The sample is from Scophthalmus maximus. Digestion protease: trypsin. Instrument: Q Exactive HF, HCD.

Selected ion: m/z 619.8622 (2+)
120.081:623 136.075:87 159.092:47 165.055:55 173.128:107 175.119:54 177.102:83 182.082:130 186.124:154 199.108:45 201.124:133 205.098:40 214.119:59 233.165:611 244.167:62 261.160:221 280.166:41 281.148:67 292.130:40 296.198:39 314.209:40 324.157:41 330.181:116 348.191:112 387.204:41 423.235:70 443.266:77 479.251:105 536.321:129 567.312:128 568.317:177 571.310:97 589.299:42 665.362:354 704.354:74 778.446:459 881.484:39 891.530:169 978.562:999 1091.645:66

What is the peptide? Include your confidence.
FLSLLEITFR
Confidence: 0.99

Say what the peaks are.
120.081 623 imm. F
136.075 87 ?
159.092 47 ?
165.055 55 ?
173.128 107 internal LS-CO
175.119 54 y1
177.102 83 ?
182.082 130 ?
186.124 154 ?
199.108 45 ?
201.124 133 internal LS
205.098 40 ?
214.119 59 ?
233.165 611 a2
244.167 62 ?
261.160 221 b2
280.166 41 ?
281.148 67 ?
292.130 40 ?
296.198 39 internal LSL-H2O
314.209 40 internal LSL
324.157 41 ?
330.181 116 b3-H2O
348.191 112 b3
387.204 41 ?
423.235 70 y3
443.266 77 b4-H2O
479.251 105 ?
536.321 129 y4
567.312 128 ?
568.317 177 ?
571.310 97 ?
589.299 42 ?
665.362 354 y5
704.354 74 ?
778.446 459 y6
881.484 39 ?
891.530 169 y7
978.562 999 y8
1091.645 66 y9

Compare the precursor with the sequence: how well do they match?
The mass error is +2.2 ppm, as the calculated m/z is 619.8608.

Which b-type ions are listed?
b2 and b3.